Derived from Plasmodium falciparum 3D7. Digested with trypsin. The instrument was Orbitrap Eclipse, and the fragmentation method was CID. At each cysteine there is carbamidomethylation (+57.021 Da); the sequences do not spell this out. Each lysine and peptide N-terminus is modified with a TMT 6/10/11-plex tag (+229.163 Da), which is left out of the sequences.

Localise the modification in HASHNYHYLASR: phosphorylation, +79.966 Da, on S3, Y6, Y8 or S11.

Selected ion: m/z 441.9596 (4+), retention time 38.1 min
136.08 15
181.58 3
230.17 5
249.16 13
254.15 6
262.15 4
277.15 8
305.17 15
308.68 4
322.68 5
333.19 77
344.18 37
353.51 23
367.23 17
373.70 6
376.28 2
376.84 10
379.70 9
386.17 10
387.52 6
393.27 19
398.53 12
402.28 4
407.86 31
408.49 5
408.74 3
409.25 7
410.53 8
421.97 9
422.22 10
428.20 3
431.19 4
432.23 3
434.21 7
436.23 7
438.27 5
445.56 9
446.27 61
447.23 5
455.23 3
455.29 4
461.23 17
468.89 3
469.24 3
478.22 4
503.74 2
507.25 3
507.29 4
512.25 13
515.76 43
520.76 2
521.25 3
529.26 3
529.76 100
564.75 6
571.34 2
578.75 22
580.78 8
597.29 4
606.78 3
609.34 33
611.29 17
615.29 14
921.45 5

Modification at S3 explains y9 3+ at 387.52, y8 2+ at 512.25 and y9 2+ at 580.78; modification at Y6 does not. Take y5 2+ at 305.17, b7 2+ at 578.75 and y5 at 609.34: this evidence fits S3 and not Y8. S3 fits y3 at 333.19, y4 at 446.27 and y5 at 609.34; the alternative, S11, fails to. The modification resides on S3; written in full, HAS(ph)HNYHYLASR.

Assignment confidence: 99%
What each peak is:
y2	262.15
y3	333.19
y4	446.27
y5	609.34
y5 2+	305.17
y6 2+	373.70
y7 2+	455.23
y8 2+	512.25
y9 2+	580.78
y9 3+	387.52
b1	367.23
b2	438.27
b7 2+	578.75
b7 3+	386.17
b9 3+	478.22
y8-NH3 2+	503.74
y10-H3PO4 2+	615.29
b3-H3PO4	507.29
b3-H3PO4 2+	254.15
b4-H3PO4 2+	322.68
b5-H3PO4 2+	379.70
b6-H3PO4	921.45
b6-H3PO4 2+	461.23
b7-H3PO4 2+	529.76
b8-H3PO4 2+	611.29
internal-YL-CO	249.16
internal-YL	277.15
imm. Y	136.08
tag ion	230.17